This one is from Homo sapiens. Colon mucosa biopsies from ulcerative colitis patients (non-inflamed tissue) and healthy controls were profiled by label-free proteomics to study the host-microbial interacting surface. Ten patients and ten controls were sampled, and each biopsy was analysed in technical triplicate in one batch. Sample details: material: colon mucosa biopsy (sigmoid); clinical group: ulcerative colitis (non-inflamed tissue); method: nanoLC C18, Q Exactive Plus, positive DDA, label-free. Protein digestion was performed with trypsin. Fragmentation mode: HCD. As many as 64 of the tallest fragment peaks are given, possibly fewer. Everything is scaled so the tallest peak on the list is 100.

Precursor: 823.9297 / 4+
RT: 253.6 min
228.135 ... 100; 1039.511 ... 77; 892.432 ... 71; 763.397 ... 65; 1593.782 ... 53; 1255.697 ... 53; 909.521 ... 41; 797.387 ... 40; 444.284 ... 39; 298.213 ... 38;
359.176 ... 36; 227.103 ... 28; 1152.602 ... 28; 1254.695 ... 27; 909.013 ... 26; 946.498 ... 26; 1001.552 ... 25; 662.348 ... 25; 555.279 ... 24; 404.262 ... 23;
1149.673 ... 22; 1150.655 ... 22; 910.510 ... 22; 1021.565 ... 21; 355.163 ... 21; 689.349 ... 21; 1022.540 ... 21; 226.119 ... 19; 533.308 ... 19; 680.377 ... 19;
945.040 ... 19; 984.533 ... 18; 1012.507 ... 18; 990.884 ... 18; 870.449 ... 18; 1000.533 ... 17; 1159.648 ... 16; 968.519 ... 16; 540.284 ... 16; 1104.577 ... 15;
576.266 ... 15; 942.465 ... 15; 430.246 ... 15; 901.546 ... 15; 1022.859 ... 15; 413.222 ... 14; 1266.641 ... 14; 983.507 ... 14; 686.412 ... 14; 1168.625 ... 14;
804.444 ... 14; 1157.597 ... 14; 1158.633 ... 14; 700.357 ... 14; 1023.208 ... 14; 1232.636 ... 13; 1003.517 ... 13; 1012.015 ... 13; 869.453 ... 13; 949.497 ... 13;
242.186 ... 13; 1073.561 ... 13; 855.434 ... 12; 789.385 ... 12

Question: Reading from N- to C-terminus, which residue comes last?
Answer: K = lysine.

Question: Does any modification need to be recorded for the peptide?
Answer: Nope.

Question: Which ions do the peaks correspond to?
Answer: 228.135 (b2), 1039.511 (y8), 892.432 (y7), 763.397 (y6), 1593.782 (y13), 797.387 (y13 2+), 359.176 (b3), 227.103 (internal PE), 1152.602 (y9), 662.348 (y5), 555.279 (internal PETNL), 404.262 (y3), 1022.540 (y26 3+), 533.308 (y4), 430.246 (internal LGMK), 1266.641 (y10), 983.507 (y16 2+), 1157.597 (b10), 1232.636 (y21 2+), 1003.517 (y17-NH3 2+), 1012.015 (y17 2+), 242.186 (internal KL)

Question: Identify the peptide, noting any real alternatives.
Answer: {"INMVEELEKALGMKLPETNLFETEETRK": "confident"}

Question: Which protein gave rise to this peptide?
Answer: Lysine--tRNA ligase (KARS1, Q15046), residues 394 to 421.

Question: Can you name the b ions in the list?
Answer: b2, b3 and b10.

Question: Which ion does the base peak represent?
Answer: m/z 228.135 = b2; the first 2 residues (IN), charge 1+.